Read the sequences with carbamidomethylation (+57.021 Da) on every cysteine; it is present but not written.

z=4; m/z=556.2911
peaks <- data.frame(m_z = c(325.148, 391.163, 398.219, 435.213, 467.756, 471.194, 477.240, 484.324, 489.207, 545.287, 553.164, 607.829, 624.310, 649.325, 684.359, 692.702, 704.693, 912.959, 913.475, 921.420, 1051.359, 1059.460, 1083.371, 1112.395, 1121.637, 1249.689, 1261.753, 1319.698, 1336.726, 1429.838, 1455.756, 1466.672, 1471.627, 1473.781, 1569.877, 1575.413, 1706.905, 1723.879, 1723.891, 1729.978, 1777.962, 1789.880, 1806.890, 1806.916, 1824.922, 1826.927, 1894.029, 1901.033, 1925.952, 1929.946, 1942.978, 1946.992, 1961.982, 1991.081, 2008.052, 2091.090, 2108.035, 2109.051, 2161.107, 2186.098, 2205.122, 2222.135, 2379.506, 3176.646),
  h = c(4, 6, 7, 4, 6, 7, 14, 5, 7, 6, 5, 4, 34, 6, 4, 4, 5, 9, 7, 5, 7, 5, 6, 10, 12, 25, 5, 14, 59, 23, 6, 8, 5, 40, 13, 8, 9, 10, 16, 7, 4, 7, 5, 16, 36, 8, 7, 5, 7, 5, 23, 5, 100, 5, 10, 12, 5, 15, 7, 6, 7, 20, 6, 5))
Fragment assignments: y4 (545.287), y9 (1121.637), y10 +Q (1249.689), y11 +S (1336.726), y12 +H (1473.781), y14 +SY (1723.879), y15 +T (1824.922), y15(2+) (912.959), y16 +H (1961.982), y17 +F (2109.051), b3 +LFH (398.219), y5-17 (684.359), y7-17(2+) (467.756), y11-17 (1319.698), y15-18 (1806.916), precursor (2222.135), HTSY internal (489.207)
Rank 1: LFHTSYHSQAVHIRPICR
Certainty: firm, 99%
Modifications: only the fixed ones | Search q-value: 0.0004 | Precursor neutral mass: 2221.135 Da | Residues whose order the peaks leave open: S5-Y6, A10-R14, P15-R18

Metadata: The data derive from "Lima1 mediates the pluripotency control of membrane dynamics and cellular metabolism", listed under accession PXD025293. Source organism: Mus musculus. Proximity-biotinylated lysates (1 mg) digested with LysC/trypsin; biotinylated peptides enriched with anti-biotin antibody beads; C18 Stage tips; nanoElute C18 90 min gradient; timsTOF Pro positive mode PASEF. Sample details: treatment: proximity-dependent biotinylation of Lima1 interactors; extract: anti-biotin antibody enrichment of biotinylated peptides. Digestion enzyme: trypsin. Instrument for these spectra: timsTOF Pro. Fragments with a clear isotope pattern were recalculated as singly charged ions.